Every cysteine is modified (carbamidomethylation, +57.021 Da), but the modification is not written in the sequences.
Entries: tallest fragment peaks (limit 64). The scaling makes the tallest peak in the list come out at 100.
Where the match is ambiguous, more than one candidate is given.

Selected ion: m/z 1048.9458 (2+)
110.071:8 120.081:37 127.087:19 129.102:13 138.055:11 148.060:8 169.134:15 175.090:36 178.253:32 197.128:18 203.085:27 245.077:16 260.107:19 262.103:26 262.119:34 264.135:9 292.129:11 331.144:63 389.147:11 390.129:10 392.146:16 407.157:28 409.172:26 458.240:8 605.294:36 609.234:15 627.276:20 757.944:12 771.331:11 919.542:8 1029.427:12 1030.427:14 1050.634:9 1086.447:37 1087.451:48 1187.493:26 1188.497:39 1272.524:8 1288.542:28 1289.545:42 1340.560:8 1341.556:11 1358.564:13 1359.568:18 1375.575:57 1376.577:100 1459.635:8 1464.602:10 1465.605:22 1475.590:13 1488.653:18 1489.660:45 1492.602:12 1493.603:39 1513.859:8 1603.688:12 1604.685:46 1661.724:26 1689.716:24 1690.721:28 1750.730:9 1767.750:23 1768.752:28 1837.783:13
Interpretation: unknown

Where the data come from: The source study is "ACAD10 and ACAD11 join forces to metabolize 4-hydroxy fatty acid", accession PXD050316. The specimen is from Homo sapiens. Conditions of this sample: material: cell lysate affinity pull-down; extract: anti-HA pull-down. Proteolytic enzyme: Glu-C. The measurements used Orbitrap Fusion Lumos as the mass spectrometer and HCD for fragmentation.